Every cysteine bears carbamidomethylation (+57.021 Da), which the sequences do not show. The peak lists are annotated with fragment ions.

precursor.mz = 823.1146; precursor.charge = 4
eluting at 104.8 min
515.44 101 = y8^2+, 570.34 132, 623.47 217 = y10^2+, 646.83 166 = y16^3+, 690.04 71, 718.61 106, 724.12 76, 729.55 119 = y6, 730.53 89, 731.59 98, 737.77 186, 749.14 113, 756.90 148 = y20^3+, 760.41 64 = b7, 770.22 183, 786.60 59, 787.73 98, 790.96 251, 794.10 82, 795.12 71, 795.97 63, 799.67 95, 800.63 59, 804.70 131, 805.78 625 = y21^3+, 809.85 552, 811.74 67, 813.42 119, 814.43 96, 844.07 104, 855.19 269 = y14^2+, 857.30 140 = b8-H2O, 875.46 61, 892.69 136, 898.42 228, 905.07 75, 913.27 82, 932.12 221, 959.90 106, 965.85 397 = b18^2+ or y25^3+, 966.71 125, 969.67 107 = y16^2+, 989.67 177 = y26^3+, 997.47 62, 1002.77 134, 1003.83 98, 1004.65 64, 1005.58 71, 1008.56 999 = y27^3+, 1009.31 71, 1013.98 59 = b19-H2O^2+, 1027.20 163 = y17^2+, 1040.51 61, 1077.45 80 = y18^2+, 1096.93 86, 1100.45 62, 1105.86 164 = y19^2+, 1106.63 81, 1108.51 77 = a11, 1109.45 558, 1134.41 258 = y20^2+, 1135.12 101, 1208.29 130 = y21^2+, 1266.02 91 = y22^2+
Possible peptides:
1. EHGATTYDFGGTDNDPDK(+8.01)DSEHYGLWAFK(+8.01) (very strong)
Modified residues: a heavy SILAC label on K18 and a heavy SILAC label on K29 | Chemical formula: C133[13C]12H197N33[15N]4O51 | Explained intensity: 46% | Measured neutral mass: 3288.429 Da | Order taken from the database: E1-H2, A4-Y7, N14-D15, P16-D19, S20-E21, H22-Y23, G24-K29

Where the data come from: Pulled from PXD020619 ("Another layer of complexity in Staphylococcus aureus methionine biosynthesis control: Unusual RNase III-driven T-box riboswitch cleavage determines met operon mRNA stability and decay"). The sample derives from Staphylococcus aureus subsp. aureus str. Newman. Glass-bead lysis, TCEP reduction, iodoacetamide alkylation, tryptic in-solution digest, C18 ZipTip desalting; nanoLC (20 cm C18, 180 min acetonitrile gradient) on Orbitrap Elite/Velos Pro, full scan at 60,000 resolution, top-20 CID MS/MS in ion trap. Enzyme: trypsin. Fragmentation used: CID. Fragment tolerance: 0.5 m/z.